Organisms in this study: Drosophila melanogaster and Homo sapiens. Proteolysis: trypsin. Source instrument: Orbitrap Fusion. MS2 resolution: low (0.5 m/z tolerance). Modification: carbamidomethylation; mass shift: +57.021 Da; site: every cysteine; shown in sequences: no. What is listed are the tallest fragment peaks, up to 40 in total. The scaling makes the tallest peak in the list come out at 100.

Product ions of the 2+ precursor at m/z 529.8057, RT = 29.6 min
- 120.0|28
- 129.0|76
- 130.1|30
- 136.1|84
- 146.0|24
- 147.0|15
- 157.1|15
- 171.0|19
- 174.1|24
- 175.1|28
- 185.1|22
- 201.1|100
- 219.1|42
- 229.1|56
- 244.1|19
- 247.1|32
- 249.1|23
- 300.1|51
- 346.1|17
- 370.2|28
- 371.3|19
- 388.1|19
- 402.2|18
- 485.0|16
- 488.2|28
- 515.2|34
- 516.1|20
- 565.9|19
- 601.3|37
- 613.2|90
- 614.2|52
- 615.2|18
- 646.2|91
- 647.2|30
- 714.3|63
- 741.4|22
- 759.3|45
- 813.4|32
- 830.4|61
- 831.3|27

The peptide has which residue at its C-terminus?
Arginine (R)

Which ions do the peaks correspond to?
201.1 [a2] | 646.2 [y5] | 830.4 [y7] | 229.1 [b2] | 300.1 [b3] | 759.3 [y6] | 515.2 [y4] | 647.2 [y5 isotope] | 175.1 [y1] | 831.3 [y7 isotope] | 741.4 [y6-H2O] | 402.2 [y3] | 157.1 [y1-H2O]

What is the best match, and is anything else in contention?
DIAIMLLNR
Confidence: 0.99
Also possible: none in contention

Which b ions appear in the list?
b2 and b3.

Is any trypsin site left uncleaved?
No site was missed.